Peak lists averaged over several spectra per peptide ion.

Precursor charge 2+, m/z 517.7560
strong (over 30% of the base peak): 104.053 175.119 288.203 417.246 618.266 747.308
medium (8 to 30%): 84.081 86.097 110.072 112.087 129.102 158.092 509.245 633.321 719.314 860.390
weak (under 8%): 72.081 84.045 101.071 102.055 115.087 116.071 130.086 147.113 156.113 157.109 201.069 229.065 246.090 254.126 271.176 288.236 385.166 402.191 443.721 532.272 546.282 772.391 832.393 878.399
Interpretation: MNRTDELR - 99%
Elemental formula: C40H71N15O15S
Monoisotopic mass: 1033.4975 Da
Intensity explained: 84%
What each peak is:
m/z 175.119: y(1)+
m/z 288.203: y(2)+
m/z 417.246: y(3)+
m/z 532.272: y(4)+
m/z 633.321: y(5)+
m/z 246.090: b(2)+
m/z 402.191: b(3)+
m/z 618.266: b(5)+
m/z 747.308: b(6)+
m/z 860.390: b(7)+
m/z 157.109: y(1)-H2O+
m/z 158.092: y(1)-NH3+
m/z 271.176: y(2)-NH3+
m/z 772.391: y(6)-NH3+
m/z 443.721: y(7)-NH3++
m/z 229.065: b(2)-NH3+
m/z 385.166: b(3)-NH3+
m/z 719.314: a(6)+
m/z 832.393: a(7)+
m/z 509.245: p-NH3++
m/z 84.045: Imm-E-H2O
m/z 86.097: Imm-L/I
m/z 102.055: Imm-E
m/z 104.053: Imm-M
m/z 112.087: Imm-R-NH3

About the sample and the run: The sample is from Escherichia coli. Fragmentation type: HCD.